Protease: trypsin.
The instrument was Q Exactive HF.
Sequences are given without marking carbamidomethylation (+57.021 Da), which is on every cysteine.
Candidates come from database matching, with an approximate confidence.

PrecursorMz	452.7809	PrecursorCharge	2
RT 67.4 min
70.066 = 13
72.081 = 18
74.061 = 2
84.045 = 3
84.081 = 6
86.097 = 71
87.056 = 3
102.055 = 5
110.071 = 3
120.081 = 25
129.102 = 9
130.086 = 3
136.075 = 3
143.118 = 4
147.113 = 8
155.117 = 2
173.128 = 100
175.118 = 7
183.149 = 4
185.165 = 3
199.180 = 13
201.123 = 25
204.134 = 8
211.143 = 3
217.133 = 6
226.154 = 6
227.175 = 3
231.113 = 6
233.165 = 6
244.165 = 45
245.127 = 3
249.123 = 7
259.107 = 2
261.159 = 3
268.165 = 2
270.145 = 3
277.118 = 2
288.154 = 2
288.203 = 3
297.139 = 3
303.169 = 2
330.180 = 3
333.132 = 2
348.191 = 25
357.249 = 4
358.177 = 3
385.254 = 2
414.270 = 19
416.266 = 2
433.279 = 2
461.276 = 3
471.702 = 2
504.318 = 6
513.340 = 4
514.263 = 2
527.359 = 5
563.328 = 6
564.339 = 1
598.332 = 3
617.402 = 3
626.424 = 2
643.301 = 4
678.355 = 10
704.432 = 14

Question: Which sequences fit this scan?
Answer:
  SLSIFIPK (0.99)

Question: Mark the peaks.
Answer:
70.07: P immonium
84.08: K-NH3 immonium
86.10: L/I immonium
120.08: F immonium
129.10: y1-H2O
130.09: y1-NH3
147.11: y1
173.13: a2
183.15: IP-CO internal
201.12: b2
211.14: IP internal
226.15: y2-H2O
233.17: IF-CO internal
244.17: y2
261.16: IF internal
270.15: b3-H2O
288.15: b3
330.18: SIF-H2O internal
348.19: SIF internal
357.25: y3
461.28: LSIF internal
504.32: y4
617.40: y5
704.43: y6

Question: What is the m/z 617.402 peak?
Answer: The ion observed at m/z 617.402 is y5. It represents the last 5 residues (IFIPK), charge 1+.

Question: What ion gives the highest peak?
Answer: For m/z 173.128, the assignment is a2: the first 2 residues (SL), charge 1+, minus CO.

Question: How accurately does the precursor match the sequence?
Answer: We calculate m/z 452.7788, so the error is +4.7 ppm.

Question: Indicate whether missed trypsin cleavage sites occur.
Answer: No site was missed.